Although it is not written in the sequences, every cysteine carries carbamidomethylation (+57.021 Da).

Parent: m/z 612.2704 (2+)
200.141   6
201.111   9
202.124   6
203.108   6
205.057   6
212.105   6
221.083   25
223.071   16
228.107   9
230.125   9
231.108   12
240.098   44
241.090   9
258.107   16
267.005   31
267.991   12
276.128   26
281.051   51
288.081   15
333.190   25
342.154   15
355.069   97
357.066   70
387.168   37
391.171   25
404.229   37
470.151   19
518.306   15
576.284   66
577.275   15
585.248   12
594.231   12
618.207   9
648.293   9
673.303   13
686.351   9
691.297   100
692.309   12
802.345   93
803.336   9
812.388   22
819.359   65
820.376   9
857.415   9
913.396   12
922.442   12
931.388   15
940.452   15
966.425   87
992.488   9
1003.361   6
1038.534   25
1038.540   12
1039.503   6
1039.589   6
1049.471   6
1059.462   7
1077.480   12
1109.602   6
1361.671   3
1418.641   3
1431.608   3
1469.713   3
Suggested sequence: EQFQDGDAWK (confident)
Mods: none; Calculated mass: 1222.5255 Da; Precursor mass error: +0.6 ppm; Explained intensity: 31%; Measured neutral mass: 1222.526 Da
Fragment annotation:
200.141   6 "unassigned"
201.111   9 "unassigned"
202.124   6 "unassigned"
203.108   6 "unassigned"
205.057   6 "unassigned"
212.105   6 "unassigned"
221.083   25 "unassigned"
223.071   16 "unassigned"
228.107   9 "unassigned"
230.125   9 "unassigned"
231.108   12 "unassigned"
240.098   44 "b(2)-H2O"
241.090   9 "unassigned"
258.107   16 "b(2)"
267.005   31 "unassigned"
267.991   12 "unassigned"
276.128   26 "unassigned"
281.051   51 "unassigned"
288.081   15 "internal-DGD"
333.190   25 "y(2)"
342.154   15 "unassigned"
355.069   97 "unassigned"
357.066   70 "unassigned"
387.168   37 "b(3)-H2O"
391.171   25 "unassigned"
404.229   37 "y(3)"
470.151   19 "unassigned"
518.306   15 "unassigned"
576.284   66 "unassigned"
577.275   15 "unassigned"
585.248   12 "unassigned"
594.231   12 "unassigned"
618.207   9 "unassigned"
648.293   9 "unassigned"
673.303   13 "unassigned"
686.351   9 "unassigned"
691.297   100 "y(6)"
692.309   12 "unassigned"
802.345   93 "unassigned"
803.336   9 "unassigned"
812.388   22 "unassigned"
819.359   65 "y(7)"
820.376   9 "unassigned"
857.415   9 "unassigned"
913.396   12 "unassigned"
922.442   12 "unassigned"
931.388   15 "unassigned"
940.452   15 "unassigned"
966.425   87 "y(8)"
992.488   9 "unassigned"
1003.361   6 "unassigned"
1038.534   25 "unassigned"
1038.540   12 "unassigned"
1039.503   6 "unassigned"
1039.589   6 "unassigned"
1049.471   6 "unassigned"
1059.462   7 "unassigned"
1077.480   12 "unassigned"
1109.602   6 "unassigned"
1361.671   3 "unassigned"
1418.641   3 "unassigned"
1431.608   3 "unassigned"
1469.713   3 "unassigned"

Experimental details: The sample analysed here came from Oncorhynchus mykiss. Conditions of this sample: material: posterior intestinal mucosa; treatment: Yersinia ruckeri biotype 2 (A7959-11) bath exposure; time: 3 days post exposure; extract: FASP tryptic digest. Peptides were generated by digestion with trypsin. The measurements were made on TripleTOF 5600.